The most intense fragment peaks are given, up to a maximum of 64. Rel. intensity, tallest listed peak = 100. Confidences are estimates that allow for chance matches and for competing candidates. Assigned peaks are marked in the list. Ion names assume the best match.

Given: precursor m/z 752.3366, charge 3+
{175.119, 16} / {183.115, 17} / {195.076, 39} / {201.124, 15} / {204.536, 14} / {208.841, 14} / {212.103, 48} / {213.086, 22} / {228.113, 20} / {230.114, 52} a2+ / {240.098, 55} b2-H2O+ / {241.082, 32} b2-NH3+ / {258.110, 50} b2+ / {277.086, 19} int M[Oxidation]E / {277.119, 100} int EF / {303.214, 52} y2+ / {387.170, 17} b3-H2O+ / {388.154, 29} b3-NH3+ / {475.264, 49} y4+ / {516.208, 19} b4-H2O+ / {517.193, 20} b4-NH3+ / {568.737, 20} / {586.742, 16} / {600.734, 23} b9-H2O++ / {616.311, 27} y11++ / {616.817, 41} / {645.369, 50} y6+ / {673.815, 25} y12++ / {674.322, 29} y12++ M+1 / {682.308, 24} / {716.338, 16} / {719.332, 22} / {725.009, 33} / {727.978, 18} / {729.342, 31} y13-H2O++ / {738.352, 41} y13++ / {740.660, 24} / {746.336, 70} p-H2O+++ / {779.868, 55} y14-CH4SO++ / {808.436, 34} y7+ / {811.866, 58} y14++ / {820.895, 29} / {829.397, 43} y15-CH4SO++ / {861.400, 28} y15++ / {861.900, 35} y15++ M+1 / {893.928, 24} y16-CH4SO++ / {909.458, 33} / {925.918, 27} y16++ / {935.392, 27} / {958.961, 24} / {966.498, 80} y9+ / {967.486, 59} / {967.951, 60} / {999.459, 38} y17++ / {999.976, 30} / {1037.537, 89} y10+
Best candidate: QEFEVM[Oxidation]EDH[Carbamidomethyl]AGTYGLGDRK
Probability: 85%
Alternative assignments: nothing close
Modified residues: oxidation on M6 and carbamidomethylation on H9; Formula: C95H143N27O35S; Calculated mass: 2253.9961 Da; Mass error: -3.6 ppm; Matched intensity: 66%; Backbone bonds with an ion: 13 of 18; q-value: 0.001; Protein: Microtubule-associated protein tau (MAPT, P10636); Protein's organism: Homo sapiens

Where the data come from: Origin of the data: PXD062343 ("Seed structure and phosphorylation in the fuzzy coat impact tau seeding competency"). The analysed material came from Homo sapiens. Conditions of this sample: treatment: GSK3 beta kinase. Enzyme: trypsin. Instrument used: Orbitrap Exploris 480. Fragmentation used: HCD.